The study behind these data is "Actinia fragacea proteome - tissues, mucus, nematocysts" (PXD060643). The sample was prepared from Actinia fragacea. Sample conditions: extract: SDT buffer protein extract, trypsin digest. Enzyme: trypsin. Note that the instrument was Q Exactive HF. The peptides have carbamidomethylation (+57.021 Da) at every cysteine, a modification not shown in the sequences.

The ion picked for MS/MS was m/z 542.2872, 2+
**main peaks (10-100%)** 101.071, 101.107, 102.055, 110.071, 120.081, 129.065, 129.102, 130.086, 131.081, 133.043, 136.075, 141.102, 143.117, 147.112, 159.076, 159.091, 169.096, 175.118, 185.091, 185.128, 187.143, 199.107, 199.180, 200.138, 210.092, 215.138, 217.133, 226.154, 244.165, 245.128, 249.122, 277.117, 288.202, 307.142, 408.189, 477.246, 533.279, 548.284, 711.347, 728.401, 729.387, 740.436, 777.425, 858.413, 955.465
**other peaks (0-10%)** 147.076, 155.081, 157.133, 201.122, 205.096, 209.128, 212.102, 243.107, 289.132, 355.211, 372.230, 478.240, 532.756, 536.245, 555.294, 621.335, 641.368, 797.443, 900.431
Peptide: KPFYAGLCK
Estimated confidence: secure, 99%
Modified residues: only the fixed ones; Formula: C51H78N12O12S; Theoretical neutral mass: 1082.5583 Da; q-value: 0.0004; Source protein: Nucleoside diphosphate kinase (LOC116296968, A0A6P8I8H1); Residues: 59-67; Cleavage: one end was not made by the enzyme; Order taken from the database: G6-L7
Assignments: a1 101.107; F immonium 120.081; y1-18 129.102; y1-17 130.086; C(cam) immonium 133.043; Y immonium 136.075; y1 147.112; b2-17 209.128; b2 226.154; y2-18 289.132; y2 307.142; b3-18 355.211; internal PFY 408.189; y4 477.246; y8^2 478.240; p-18^2 533.279; internal PFYAG 536.245; y5 548.284; y6 711.347; b7 777.425; y7 858.413; y8 955.465